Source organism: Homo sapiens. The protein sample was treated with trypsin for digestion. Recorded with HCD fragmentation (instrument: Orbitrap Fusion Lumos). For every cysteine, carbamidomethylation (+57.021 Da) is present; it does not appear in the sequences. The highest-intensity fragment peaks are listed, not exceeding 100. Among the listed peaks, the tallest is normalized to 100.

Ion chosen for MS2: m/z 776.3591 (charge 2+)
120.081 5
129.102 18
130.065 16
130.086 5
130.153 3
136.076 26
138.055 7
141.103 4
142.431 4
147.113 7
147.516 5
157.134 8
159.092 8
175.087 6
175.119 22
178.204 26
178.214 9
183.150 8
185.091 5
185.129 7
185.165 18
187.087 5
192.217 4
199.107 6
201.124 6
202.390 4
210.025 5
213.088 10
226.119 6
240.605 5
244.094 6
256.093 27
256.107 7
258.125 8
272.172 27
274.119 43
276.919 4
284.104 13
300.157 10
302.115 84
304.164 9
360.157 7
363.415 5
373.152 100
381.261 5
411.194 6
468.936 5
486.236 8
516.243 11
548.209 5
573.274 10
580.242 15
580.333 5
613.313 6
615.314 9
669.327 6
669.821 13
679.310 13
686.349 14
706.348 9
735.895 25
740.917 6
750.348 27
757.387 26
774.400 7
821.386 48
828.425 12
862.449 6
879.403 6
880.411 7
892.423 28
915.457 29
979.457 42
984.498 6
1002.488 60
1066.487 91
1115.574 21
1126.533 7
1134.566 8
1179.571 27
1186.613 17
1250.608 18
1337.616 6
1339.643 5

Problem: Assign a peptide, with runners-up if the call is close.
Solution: DWALSSAAAVM(+15.99)EER
Match probability: 99%
Other possibilities: none

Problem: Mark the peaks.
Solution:
175.119,y1
304.164,y2
580.242,y4
679.310,y5
750.348,y6
821.386,y7
411.194,y7^2
892.423,y8
979.457,y9
1066.487,y10
1179.571,y11
1250.608,y12
302.115,b2
373.152,b3
486.236,b4
573.274,b5
516.243,y4-CH4SO
615.314,y5-CH4SO
686.349,y6-CH4SO
757.387,y7-CH4SO
828.425,y8-CH4SO
915.457,y9-CH4SO
1002.488,y10-CH4SO
1115.574,y11-CH4SO
1186.613,y12-CH4SO
284.104,b2-H2O
274.119,a2
157.134,int AL-CO
185.129,int AL
201.124,int LS
258.125,int WA
159.092,imm W

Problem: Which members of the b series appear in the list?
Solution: b2, b3, b4 and b5.

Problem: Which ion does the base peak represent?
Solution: m/z 373.152 is labelled b3, which refers to the first 3 residues (DWA), charge 1+.

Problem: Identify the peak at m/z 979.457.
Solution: m/z 979.457 is labelled y9, which refers to the last 9 residues (SAAAVMEER), charge 1+.

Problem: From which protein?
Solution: Centrosomal protein of 170 kDa (CEP170, Q5SW79), residues 547 to 560.